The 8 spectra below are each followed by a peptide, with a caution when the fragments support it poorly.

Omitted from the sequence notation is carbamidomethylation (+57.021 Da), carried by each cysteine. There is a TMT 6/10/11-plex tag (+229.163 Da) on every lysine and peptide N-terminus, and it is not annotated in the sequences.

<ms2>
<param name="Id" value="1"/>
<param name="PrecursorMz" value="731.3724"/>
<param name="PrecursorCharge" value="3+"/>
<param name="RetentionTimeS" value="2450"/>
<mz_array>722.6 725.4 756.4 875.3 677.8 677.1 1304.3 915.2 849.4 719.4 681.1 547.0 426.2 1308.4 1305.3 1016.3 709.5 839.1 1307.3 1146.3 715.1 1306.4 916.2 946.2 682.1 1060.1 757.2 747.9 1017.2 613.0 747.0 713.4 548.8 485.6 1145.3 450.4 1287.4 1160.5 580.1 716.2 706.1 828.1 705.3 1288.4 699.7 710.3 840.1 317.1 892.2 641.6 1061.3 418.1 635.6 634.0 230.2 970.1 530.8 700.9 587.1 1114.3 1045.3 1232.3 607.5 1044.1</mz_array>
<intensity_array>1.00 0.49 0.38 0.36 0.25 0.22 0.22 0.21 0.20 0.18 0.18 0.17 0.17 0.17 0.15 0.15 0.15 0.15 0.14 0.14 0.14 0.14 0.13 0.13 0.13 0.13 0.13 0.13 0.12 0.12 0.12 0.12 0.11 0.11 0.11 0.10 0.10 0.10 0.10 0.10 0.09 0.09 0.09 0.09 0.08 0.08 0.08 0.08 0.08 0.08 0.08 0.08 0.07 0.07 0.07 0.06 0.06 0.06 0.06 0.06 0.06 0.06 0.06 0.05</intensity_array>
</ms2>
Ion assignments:
m/z 725.4: prec-H2O+++
m/z 756.4: b19++
m/z 875.3: b22-H2O++ or b22-NH3++
m/z 677.1: b17++
m/z 681.1: y7
m/z 426.2: y4
m/z 839.1: y9 or b21-H2O++
m/z 946.2: y25++
m/z 548.8: b14-H2O++
m/z 706.1: b18++
m/z 828.1: b10
m/z 892.2: y10-H2O
m/z 641.6: b16++
m/z 970.1: b12
m/z 1114.3: b14
Candidate: AGGGAGGGGGAASGPAAGTPSAPGPR, 0.75
Observed mass: 2191.095 Da

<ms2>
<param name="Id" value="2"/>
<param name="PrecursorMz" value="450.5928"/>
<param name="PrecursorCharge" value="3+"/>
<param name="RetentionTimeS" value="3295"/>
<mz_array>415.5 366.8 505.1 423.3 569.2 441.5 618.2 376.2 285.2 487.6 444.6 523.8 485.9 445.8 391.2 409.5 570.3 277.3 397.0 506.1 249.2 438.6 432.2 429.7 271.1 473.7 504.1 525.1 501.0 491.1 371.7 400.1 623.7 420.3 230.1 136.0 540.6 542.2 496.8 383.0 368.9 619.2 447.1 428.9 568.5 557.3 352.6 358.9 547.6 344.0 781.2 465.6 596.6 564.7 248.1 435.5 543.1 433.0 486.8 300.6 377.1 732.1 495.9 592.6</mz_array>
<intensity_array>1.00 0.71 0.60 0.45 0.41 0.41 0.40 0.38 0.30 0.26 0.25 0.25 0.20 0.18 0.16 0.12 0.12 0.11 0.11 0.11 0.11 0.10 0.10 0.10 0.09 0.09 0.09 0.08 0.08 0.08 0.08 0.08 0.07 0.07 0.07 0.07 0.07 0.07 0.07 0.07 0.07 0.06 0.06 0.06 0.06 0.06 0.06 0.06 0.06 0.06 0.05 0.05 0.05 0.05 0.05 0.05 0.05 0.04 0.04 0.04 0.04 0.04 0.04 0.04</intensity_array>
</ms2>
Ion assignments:
m/z 366.8: b4++
m/z 505.1: y2
m/z 423.3: b5++
m/z 569.2: b3
m/z 618.2: y3
m/z 376.2: y1
m/z 285.2: b3++
m/z 487.6: b6++
m/z 444.6: prec-H2O+++
m/z 391.2: y4++
m/z 570.3: b3 iso1
m/z 506.1: y2 iso1
m/z 432.2: b2
m/z 136.0: imm. Y
m/z 619.2: y3 iso1
m/z 377.1: y1 iso1
Candidate: MAHYLEK, 0.65
Observed mass: 1348.757 Da

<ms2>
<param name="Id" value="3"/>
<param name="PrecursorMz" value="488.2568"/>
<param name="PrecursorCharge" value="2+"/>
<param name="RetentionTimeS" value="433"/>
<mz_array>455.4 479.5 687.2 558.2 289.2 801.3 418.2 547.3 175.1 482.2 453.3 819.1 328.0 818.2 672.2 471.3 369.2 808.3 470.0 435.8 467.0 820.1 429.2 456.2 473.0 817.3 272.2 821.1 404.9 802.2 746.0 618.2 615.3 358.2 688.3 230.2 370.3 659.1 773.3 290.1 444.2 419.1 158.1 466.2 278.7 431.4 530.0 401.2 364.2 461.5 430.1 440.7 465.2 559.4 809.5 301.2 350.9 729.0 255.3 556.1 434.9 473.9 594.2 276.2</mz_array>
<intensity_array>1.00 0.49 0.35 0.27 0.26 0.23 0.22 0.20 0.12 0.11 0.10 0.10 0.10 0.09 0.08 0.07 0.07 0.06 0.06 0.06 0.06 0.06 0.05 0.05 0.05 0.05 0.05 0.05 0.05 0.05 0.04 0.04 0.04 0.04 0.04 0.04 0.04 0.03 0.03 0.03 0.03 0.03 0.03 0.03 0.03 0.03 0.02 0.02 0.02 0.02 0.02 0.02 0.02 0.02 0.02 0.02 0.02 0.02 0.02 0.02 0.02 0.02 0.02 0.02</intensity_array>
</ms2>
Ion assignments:
m/z 479.5: prec-H2O++
m/z 558.2: b3
m/z 801.3: b6
m/z 418.2: y4
m/z 547.3: y5
m/z 175.1: y1
m/z 672.2: b5
m/z 429.2: b2
m/z 802.2: b6 iso1
m/z 618.2: y6
m/z 615.3: b4
m/z 358.2: b1
m/z 419.1: y4 iso1
m/z 559.4: b3 iso1
Candidate: QAEGGER, 0.85
Mass error: +0.6 ppm | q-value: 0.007 | Species: Mus musculus | Observed mass: 974.499 Da

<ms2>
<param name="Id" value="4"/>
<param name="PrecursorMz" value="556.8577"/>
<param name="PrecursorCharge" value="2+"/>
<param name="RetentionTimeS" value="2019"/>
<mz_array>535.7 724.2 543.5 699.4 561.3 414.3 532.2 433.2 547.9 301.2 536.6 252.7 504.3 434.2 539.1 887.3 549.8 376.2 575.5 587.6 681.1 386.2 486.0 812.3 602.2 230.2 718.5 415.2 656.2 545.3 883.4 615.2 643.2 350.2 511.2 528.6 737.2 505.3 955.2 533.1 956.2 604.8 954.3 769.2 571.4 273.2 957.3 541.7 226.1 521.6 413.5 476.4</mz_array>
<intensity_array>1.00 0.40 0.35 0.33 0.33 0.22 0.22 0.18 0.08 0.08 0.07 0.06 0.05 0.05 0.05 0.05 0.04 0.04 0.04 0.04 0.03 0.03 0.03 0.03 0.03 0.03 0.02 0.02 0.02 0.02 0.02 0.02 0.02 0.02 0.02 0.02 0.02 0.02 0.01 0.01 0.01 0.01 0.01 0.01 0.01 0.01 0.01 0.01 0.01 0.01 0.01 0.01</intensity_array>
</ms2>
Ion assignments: no ion series assigned
Candidate: no peptide assigned
Observed mass: 1111.701 Da

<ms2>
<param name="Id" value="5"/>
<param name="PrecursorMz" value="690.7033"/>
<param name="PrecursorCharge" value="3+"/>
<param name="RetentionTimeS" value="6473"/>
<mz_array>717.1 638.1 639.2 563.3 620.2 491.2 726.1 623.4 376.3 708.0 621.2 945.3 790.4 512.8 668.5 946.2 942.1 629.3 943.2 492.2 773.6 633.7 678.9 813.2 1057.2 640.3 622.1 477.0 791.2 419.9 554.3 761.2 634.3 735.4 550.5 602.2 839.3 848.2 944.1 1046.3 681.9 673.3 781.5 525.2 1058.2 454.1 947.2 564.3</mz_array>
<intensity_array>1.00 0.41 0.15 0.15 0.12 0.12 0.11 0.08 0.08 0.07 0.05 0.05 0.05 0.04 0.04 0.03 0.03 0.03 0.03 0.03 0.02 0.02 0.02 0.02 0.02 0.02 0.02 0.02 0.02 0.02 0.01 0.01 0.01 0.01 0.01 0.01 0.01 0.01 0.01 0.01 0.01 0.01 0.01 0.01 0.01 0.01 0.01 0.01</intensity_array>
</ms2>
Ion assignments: no ion series assigned
Candidate: none found
Observed mass: 2069.088 Da

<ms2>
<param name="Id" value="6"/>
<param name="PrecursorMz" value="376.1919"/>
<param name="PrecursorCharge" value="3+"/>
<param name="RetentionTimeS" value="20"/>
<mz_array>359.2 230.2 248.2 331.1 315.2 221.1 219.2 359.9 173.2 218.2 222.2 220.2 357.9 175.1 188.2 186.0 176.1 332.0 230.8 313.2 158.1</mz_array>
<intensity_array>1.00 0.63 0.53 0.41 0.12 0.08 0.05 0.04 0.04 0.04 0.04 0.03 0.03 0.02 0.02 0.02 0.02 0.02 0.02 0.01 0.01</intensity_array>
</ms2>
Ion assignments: no ion series assigned
Candidate: no peptide assigned
Observed mass: 1125.554 Da

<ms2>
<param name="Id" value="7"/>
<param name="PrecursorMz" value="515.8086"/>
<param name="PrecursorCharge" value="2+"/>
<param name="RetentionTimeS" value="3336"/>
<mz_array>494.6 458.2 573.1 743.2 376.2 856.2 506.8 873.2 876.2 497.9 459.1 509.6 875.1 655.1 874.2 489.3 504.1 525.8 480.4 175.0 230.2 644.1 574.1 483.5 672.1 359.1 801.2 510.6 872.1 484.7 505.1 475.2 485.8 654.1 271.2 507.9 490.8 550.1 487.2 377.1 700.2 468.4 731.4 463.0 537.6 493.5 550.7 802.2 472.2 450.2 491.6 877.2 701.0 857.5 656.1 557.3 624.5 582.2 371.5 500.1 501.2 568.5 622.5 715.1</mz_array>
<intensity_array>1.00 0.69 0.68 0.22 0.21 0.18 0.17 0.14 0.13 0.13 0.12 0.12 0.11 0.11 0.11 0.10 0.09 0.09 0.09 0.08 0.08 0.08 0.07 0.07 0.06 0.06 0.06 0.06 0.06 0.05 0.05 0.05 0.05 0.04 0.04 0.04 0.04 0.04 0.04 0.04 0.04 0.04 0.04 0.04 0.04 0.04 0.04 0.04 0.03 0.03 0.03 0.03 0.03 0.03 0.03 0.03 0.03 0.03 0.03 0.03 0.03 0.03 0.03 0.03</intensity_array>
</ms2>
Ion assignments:
m/z 458.2: y4 or b2
m/z 573.1: y5 or b3
m/z 743.2: b5
m/z 856.2: b6
m/z 506.8: prec-H2O++
m/z 655.1: y6-NH3
m/z 175.0: y1
m/z 672.1: y6
m/z 359.1: b1
m/z 656.1: y6-NH3 iso1
Candidate: EVDGLLR, 0.25; else EVDAVLR, 0.05
More than one sequence is compatible with the scan.
Observed mass: 1029.603 Da

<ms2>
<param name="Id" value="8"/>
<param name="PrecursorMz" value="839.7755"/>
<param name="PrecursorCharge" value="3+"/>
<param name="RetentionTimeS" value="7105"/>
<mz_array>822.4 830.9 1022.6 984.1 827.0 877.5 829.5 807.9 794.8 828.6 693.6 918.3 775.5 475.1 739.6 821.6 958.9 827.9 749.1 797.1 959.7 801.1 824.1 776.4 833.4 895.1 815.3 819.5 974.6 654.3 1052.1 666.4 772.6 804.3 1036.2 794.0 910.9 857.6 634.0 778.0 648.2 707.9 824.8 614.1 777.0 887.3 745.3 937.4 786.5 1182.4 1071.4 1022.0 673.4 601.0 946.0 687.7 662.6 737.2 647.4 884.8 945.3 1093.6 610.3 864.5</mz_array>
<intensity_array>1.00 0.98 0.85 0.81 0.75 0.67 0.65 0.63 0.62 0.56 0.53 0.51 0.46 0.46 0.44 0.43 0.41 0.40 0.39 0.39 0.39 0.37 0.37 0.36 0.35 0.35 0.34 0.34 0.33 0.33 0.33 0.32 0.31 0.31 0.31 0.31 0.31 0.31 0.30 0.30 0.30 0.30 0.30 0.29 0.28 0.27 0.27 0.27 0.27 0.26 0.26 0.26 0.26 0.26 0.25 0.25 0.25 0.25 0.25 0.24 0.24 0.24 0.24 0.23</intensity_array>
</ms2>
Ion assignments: no ion series assigned
Candidate: unknown
Observed mass: 2516.305 Da

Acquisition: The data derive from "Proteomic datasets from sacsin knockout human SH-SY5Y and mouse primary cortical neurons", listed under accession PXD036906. The sample under study is from Mus musculus. Enzyme used for proteolysis: trypsin. Fragmentation mode: CID. The fragment scans are low resolution (about ±0.5 m/z).